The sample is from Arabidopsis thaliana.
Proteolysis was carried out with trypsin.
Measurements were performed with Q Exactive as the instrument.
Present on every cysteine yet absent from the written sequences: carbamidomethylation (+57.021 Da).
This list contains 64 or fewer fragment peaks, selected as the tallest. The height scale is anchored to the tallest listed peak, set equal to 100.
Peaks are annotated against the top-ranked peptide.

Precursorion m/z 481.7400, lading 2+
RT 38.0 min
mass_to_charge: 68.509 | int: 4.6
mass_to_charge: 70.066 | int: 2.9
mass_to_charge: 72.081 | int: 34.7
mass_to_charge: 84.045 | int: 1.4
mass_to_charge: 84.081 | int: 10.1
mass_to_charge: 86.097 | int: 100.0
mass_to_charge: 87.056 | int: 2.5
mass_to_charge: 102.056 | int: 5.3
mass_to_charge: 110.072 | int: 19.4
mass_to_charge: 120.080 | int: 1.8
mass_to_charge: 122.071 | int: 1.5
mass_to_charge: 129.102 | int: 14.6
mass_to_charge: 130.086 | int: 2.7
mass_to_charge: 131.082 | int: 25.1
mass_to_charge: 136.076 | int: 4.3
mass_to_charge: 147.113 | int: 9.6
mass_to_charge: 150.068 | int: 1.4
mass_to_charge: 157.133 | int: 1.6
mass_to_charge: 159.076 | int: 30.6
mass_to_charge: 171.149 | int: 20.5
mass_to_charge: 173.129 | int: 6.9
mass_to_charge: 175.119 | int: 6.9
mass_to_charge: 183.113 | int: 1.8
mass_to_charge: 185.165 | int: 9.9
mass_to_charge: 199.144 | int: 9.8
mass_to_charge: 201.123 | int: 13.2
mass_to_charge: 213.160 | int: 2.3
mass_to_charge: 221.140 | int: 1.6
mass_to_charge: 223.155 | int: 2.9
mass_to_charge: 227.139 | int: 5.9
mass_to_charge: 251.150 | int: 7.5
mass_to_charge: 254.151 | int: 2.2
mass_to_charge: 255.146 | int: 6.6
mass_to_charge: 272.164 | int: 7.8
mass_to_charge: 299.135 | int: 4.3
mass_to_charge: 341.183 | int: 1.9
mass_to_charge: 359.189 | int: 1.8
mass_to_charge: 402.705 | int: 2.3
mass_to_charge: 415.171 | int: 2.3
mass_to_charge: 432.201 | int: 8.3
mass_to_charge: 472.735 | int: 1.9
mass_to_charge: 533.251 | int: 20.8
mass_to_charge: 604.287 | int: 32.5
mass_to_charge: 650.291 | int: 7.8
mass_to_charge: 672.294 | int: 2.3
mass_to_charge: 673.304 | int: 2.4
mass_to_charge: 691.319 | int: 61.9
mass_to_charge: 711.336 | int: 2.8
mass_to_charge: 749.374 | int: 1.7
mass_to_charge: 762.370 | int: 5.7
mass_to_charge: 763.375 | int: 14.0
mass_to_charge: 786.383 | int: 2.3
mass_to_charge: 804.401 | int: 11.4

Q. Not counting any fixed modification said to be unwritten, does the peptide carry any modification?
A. Nope.

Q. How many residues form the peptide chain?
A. The peptide has 9 residues.

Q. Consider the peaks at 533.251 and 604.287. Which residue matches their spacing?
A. Gap: 71.036 | Match: alanine (A) | Residue mass: 71.037

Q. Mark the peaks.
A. {"immonium L/I": 86.097, "y5": 604.287, "b2": 159.076, "a2": 131.082, "y4": 533.251, "internal-LS": 201.123, "y7": 804.401, "y3": 432.201, "b3": 272.164, "internal-LS-CO": 173.129, "y1": 175.119, "y2-NH3": 255.146, "immonium P": 70.066, "b7-H2O": 673.304, "y7-H2O": 786.383, "y3-NH3": 415.171, "y7++": 402.705, "b3-H2O": 254.151, "p-H2O++": 472.735, "b4-H2O": 341.183, "b4": 359.189, "internal-LS-H2O": 183.113}

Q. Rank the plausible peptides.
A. SALSATCPR (confidence 0.99)

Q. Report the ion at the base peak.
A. Peak at m/z 86.097, assigned immonium L/I: the immonium ion of leucine or isoleucine.